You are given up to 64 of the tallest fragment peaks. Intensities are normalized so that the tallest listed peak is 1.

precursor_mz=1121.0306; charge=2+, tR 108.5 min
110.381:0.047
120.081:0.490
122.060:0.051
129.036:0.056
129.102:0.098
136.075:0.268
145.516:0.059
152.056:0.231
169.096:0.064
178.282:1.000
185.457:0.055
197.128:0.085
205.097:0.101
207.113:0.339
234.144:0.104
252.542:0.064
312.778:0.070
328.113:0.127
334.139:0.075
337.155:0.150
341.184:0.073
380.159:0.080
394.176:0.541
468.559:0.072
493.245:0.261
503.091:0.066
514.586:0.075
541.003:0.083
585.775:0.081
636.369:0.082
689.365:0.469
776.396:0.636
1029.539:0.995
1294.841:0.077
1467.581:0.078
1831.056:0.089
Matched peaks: 234.14 y(2) +SK, 394.18 y(3) +C(cam), 493.25 y(4) +V, 689.37 y(6) +PV, 776.40 y(7) +S, 1029.54 y(10) +PGV, 129.10 y(1)-18, 207.11 a(2), 197.13 internal-PV, 205.10 internal-FG, 328.11 internal-PDD, 334.14 internal-GFE, 341.18 internal-PGVS, 120.08 immonium F
Possible peptides:
#1 SFFGFEGPDDLPGVSPVVC(cam)SK - 0.90
Mods: carbamidomethylation on C19
Intensity explained: 60%
Bond coverage: 6 of 20
Taxon: Mus musculus
Neutral mass: 2240.047 Da
Order not fixed by the main ion series: S1-L11, P12-V14, P16-V17, S20-K21

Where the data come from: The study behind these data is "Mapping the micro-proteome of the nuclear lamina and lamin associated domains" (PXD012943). The sample was taken from Mus musculus. The protein sample was treated with trypsin for digestion. Measured on LTQ Orbitrap (HCD).